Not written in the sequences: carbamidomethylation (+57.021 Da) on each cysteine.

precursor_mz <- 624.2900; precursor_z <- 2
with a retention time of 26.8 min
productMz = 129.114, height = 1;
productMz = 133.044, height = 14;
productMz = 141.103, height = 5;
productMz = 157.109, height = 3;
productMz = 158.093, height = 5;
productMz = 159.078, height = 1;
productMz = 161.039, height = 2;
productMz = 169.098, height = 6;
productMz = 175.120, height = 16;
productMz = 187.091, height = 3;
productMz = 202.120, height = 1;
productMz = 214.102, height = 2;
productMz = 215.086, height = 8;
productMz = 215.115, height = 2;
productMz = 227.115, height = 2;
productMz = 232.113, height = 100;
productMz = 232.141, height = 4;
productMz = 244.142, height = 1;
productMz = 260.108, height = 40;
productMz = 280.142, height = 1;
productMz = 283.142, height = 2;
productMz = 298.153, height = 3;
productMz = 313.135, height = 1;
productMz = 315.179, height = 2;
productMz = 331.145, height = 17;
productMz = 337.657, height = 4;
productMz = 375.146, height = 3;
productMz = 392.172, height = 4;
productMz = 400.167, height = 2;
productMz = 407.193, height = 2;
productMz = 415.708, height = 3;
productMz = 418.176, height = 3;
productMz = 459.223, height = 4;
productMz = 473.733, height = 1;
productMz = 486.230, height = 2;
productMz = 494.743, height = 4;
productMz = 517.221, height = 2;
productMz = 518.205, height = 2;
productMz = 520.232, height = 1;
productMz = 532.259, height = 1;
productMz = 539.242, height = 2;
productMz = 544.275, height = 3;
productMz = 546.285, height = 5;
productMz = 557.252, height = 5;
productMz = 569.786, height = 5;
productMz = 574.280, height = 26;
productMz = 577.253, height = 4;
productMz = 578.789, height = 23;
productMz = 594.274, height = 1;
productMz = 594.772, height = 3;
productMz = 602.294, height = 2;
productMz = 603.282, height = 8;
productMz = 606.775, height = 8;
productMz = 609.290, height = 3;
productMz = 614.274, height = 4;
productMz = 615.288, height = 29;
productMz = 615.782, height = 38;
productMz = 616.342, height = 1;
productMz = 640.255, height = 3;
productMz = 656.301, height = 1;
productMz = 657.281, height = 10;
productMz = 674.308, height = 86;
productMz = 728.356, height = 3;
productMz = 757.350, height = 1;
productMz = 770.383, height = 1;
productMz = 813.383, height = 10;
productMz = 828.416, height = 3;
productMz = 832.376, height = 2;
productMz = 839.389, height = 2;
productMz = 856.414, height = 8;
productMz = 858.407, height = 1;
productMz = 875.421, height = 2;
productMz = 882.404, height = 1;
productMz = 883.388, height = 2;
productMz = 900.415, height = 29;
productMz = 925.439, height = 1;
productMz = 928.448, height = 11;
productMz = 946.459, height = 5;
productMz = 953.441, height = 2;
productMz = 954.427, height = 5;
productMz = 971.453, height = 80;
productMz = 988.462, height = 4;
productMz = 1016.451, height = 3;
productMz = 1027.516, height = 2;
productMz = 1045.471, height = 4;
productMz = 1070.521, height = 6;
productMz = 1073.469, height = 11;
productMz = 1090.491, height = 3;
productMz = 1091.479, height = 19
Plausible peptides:
1. CVASRPGQCGR	confident, 99%
Formula: C47H82N20O16S2
Calculated mass: 1246.5659 Da
Precursor neutral mass: 1246.565 Da
Assignments: 232.113 -> a2, 674.308 -> y6, 971.453 -> y9-NH3, 260.108 -> b2, 615.782 -> parent-NH3 2+, 900.415 -> y8-NH3, 615.288 -> parent-H2O 2+, 574.280 -> b5, 331.145 -> b3, 175.120 -> y1, 133.044 -> a1, 1073.469 -> b10, 657.281 -> y6-NH3, 813.383 -> y7-NH3, 856.414 -> b8, 1070.521 -> y10-NH3, 546.285 -> a5, 158.093 -> y1-NH3, 557.252 -> b5-NH3, 1045.471 -> a10, 459.223 -> y8 2+, 577.253 -> y5, 232.141 -> y2, 494.743 -> y9 2+, 392.172 -> y3, 337.657 -> y6 2+, 375.146 -> y3-NH3, 1016.451 -> b9, 157.109 -> y1-H2O, 418.176 -> b4, 544.275 -> y10 2+, 828.416 -> a8, 728.356 -> b7, 415.708 -> y7 2+, 215.115 -> y2-NH3, 315.179 -> ASR internal, 283.142 -> PGQ internal, 407.193 -> y7-NH3 2+, 486.230 -> y9-NH3 2+, 839.389 -> b8-NH3, 400.167 -> b4-H2O, 520.232 -> y4, 244.142 -> SR internal, 313.135 -> b3-H2O, 159.078 -> AS internal, 129.114 -> immonium R

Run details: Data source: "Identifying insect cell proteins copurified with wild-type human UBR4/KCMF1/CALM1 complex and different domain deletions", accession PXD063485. The sample was taken from Trichoplusia ni. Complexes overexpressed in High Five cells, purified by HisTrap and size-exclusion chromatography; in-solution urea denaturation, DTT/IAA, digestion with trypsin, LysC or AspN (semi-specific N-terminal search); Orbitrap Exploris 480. Proteins were digested with trypsin. Fragment spectra were generated by HCD and measured on Orbitrap Exploris 480.